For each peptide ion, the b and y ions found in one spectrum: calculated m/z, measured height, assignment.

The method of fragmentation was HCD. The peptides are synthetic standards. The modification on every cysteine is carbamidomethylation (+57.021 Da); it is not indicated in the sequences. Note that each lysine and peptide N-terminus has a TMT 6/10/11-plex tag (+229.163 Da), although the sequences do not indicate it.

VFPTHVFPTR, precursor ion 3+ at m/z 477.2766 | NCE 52
175.119|93 [y1]
276.167|3 [y2]
329.239|100 [b1]
373.219|17 [y3]
429.235|1 [y7^2+]
476.307|65 [b2]
520.288|14 [y4]
573.360|4 [b3]
619.356|7 [y5]
674.407|6 [b4]

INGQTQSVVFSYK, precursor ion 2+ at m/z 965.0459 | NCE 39
343.254|64 [b1]
376.276|100 [y1]
457.297|48 [b2]
514.319|25 [b3]
539.339|41 [y2]
626.371|72 [y3]
642.377|55 [b4]
743.425|32 [b5]
773.440|73 [y4]
871.484|39 [b6]
872.508|47 [y5]
958.516|51 [b7]
971.576|15 [y6]
1057.584|42 [b8]
1058.608|47 [y7]
1156.652|31 [b9]
1186.667|11 [y8]
1287.715|12 [y9]
1303.721|11 [b10]

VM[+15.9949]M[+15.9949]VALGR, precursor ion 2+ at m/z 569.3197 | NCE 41
175.119|100 [y1]
232.140|18 [y2]
329.239|79 [b1]
345.224|10 [y3]
416.262|22 [y4]
476.274|16 [b2]
515.330|35 [y5]
623.309|10 [b3]
662.365|4 [y6]
722.378|5 [b4]
793.415|7 [b5]